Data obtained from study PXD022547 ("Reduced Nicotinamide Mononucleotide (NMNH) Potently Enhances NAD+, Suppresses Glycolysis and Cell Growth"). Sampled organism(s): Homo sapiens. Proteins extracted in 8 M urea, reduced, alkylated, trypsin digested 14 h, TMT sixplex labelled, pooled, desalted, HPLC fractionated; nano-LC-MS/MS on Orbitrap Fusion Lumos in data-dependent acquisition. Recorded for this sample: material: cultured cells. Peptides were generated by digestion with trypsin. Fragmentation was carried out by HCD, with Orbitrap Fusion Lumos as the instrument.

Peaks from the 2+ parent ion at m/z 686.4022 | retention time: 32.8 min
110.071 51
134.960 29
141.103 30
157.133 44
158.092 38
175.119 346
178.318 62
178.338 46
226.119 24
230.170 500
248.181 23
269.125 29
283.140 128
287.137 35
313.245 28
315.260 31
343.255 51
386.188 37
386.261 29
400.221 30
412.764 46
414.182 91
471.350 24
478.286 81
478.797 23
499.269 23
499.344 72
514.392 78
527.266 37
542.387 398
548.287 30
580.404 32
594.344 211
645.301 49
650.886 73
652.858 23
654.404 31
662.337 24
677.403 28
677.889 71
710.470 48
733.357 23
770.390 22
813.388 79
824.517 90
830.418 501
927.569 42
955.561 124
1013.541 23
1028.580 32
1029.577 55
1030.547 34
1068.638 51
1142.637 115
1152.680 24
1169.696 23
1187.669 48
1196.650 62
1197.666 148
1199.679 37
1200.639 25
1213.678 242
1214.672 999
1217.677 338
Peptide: ALK(tmt)PANMLER, probability 0.99
Intensity explained: 57%
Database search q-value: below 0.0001
Protein match: N-alpha-acetyltransferase 15, NatA auxiliary subunit (NAA15, Q9BXJ9)
Protein positions: 267-276
Organism: Homo sapiens
Measured neutral mass: 1370.790 Da
Order not fixed by the main ion series: none
Ions assigned:
110.071 51 none
134.960 29 none
141.103 30 none
157.133 44 a2
158.092 38 y1-NH3
175.119 346 y1
178.318 62 none
178.338 46 none
226.119 24 none
230.170 500 intact tag
248.181 23 none
269.125 29 none
283.140 128 int. PAN
287.137 35 y2-NH3
313.245 28 none
315.260 31 none
343.255 51 none
386.188 37 none
386.261 29 none
400.221 30 y3-NH3
412.764 46 b6++
414.182 91 int. PANM
471.350 24 int. LK(tmt)
478.286 81 b7++
478.797 23 none
499.269 23 none
499.344 72 none
514.392 78 a3
527.266 37 int. PANML
542.387 398 b3
548.287 30 y4
580.404 32 none
594.344 211 y8++
645.301 49 y5-NH3
650.886 73 y9++
652.858 23 none
654.404 31 none
662.337 24 y5
677.403 28 p-H2O++
677.889 71 p-NH3++
710.470 48 b5
733.357 23 y6
770.390 22 none
813.388 79 y7-NH3
824.517 90 b6
830.418 501 y7
927.569 42 a7
955.561 124 b7
1013.541 23 none
1028.580 32 none
1029.577 55 none
1030.547 34 none
1068.638 51 b8
1142.637 115 none
1152.680 24 none
1169.696 23 a9
1187.669 48 y8
1196.650 62 none
1197.666 148 b9
1199.679 37 none
1200.639 25 none
1213.678 242 none
1214.672 999 none
1217.677 338 none